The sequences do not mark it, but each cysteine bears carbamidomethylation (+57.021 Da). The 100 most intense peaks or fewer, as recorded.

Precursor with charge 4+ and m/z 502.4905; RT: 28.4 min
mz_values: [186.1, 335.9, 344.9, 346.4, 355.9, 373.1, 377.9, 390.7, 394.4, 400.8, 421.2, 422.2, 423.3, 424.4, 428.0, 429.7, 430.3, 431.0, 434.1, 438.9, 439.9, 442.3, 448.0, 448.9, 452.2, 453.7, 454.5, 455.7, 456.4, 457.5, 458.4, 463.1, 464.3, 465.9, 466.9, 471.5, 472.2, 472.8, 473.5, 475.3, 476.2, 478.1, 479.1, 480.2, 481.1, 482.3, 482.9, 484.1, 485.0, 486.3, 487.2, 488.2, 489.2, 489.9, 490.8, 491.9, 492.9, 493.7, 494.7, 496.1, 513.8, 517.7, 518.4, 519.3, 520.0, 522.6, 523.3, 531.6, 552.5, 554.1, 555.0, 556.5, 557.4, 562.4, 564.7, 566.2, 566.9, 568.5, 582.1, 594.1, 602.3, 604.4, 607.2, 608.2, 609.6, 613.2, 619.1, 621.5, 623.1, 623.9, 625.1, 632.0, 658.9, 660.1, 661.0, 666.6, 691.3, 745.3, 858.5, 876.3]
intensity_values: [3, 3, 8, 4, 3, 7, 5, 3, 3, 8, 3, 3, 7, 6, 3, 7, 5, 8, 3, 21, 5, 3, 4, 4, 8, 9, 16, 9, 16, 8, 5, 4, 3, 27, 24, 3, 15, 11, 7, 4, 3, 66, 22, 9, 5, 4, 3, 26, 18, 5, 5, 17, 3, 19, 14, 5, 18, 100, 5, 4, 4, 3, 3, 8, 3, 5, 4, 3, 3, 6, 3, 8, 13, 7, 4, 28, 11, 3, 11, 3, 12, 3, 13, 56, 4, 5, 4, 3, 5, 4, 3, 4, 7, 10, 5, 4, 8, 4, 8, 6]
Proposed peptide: GQHEVHGMPSANAHNTWK(+6.02) (prob. 0.99)
Mods: a heavy SILAC label on K18; Monoisotopic mass: 2005.9273 Da; Precursor error: +2.8 ppm; Matched intensity: 20%; Bond coverage: 3 of 17; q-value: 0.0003; From protein: Stromal cell-derived factor 2-like protein 1 (Sdf2l1, Q9ESP1); Taxon: Mus musculus; Precursor neutral mass: 2005.933 Da; Residues whose order the peaks leave open: G1-Q2, H3-E4, V5-A13, H14-K18
Assigned peaks:
b2 186.1
b8^2+ or y7^2+ 438.9
b4 452.2
b9-H2O^2+ 478.1
b11^2+ or y10^2+ 566.2
y16^3+ 608.2
y5 691.3

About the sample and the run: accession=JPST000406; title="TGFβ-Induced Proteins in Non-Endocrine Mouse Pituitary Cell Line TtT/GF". This one is from Mus musculus. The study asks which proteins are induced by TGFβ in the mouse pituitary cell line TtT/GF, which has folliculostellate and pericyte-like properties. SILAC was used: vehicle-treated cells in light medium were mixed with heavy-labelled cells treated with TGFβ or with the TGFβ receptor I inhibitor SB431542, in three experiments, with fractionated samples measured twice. Sample conditions: strain: TtT/GF; material: cultured cells; silac mix: vehicle (light) and SB431542 TGFβ receptor I inhibitor (heavy); fraction: fraction 17. Proteolysis was carried out with trypsin. Run on LTQ Orbitrap. The fragment scans are low resolution (about ±0.5 m/z).